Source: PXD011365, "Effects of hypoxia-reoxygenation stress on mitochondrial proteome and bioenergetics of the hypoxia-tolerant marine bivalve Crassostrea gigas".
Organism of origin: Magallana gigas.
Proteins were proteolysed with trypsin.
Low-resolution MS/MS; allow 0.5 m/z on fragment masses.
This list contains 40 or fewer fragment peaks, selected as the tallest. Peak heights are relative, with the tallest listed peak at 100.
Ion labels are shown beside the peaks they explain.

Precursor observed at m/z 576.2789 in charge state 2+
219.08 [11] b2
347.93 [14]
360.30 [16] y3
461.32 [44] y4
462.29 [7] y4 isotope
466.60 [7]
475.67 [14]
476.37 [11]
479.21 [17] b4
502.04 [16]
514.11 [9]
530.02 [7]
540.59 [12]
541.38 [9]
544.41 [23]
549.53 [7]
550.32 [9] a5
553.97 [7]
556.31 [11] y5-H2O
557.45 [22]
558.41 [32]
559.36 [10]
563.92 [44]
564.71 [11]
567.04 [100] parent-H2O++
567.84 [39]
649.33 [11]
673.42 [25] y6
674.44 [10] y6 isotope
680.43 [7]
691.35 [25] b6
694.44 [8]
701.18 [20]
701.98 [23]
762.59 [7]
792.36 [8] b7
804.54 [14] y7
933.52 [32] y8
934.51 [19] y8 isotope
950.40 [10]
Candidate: AM(ox)EMVLTANR
Confidence in the match: secure
Mods: oxidation on M2 | Elemental formula: C46H82N14O16S2 | Precursor mass error: -3.7 ppm | Share of listed intensity explained: 48% | Backbone bonds with an ion: 5 of 9 | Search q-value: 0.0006 | Source protein: Enoyl-CoA hydratase, mitochondrial (A0A8W8ICD2) | Position in protein: 194-203 | Species: Magallana gigas | Precursor neutral mass: 1150.543 Da | Order not fixed by the main ion series: A1-M2, V5-L6, A8-R10